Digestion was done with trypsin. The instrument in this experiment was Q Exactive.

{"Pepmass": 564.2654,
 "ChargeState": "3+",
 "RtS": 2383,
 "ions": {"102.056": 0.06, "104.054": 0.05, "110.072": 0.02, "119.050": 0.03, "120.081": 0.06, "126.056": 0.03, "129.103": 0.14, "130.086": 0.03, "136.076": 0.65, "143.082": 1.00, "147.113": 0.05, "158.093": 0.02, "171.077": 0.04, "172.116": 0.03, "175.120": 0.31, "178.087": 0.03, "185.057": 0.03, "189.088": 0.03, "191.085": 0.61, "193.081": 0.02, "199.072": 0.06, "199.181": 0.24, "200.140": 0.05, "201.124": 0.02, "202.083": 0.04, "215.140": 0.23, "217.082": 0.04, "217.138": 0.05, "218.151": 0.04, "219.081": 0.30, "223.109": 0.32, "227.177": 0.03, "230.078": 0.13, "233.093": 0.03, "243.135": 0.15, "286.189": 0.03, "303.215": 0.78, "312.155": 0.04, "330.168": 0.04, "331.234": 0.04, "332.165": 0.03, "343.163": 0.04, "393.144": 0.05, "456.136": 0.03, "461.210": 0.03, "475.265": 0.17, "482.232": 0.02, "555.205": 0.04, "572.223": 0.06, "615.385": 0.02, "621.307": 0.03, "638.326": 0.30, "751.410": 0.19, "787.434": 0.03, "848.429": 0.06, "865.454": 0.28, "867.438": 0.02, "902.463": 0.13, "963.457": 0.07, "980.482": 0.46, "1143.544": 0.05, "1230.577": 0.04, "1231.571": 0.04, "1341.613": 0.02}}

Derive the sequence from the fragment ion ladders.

Precursor at m/z 564.2654 and 3+, hence neutral mass 1689.774 Da.

y ladder, starting at 19.018 for water plus a proton, read from the C-terminus:
y1 175.120: +156.102 = R
y2 303.215: +128.095 = K
y4 475.265: +172.050 = maybe D + G; order not shown
y5 638.326: +163.061 = Y
y6 751.410: +113.084 = L/I
y7 865.454: +114.044 = N
y8 980.482: +115.028 = maybe D
y9 1143.544: +163.062 = Y
y10 1230.577: +87.033 = S
Remaining mass between the last y ion and MH+: 460.20 = a gap of unknown composition

b ladder, read from the N-terminal end, beginning with a proton (1.007):
b2 219.081: +218.074 = maybe A + M(+15.99), or M + S; order not shown
b3 332.165: +113.084 = L/I
b4 461.210: +129.045 = E

These steps get as far as (218.074 Da)LESY(115.028 Da)NLY(172.050 Da)KR, leaving the gaps open. Any L could be I.

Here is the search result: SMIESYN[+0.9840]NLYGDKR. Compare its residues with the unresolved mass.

- SM: calculated 218.073, observed 218.074
- N[+0.9840]: calculated 115.027, observed 115.028
- GD: calculated 172.048, observed 172.050
Peptide mass: 1689.767 Da (calculated).

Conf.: 98%
Matched peaks:
* 303.215 = y2+
* 136.076 = Imm-Y
* 191.085 = a2+
* 980.482 = y8+
* 175.120 = y1+
* 638.326 = y5+
* 219.081 = b2+
* 865.454 = y7+
* 215.140 = internal IE-CO
* 751.410 = y6+
* 475.265 = y4+
* 243.135 = internal IE
* 230.078 = internal N[+0.9840]N
* 963.457 = y8-NH3+
* 848.429 = y7-NH3+
* 102.056 = Imm-E
* 199.072 = internal ES-H2O
* 104.054 = Imm-M
* 1143.544 = y9+
* 393.144 = internal YN[+0.9840]N
* 217.082 = internal ES
* 312.155 = internal IES-H2O
* 1231.571 = y10+ M+1
* 202.083 = internal N[+0.9840]N-CO
* 1230.577 = y10+
* 330.168 = internal IES
* 343.163 = internal N[+0.9840]NL
* 286.189 = y2-NH3+
* 621.307 = y5-NH3+
* 332.165 = b3+
* 461.210 = b4+
* 189.088 = internal ES-CO
* 158.093 = y1-NH3+
* 482.232 = y8-NH3++
* 1341.613 = y11-H2O+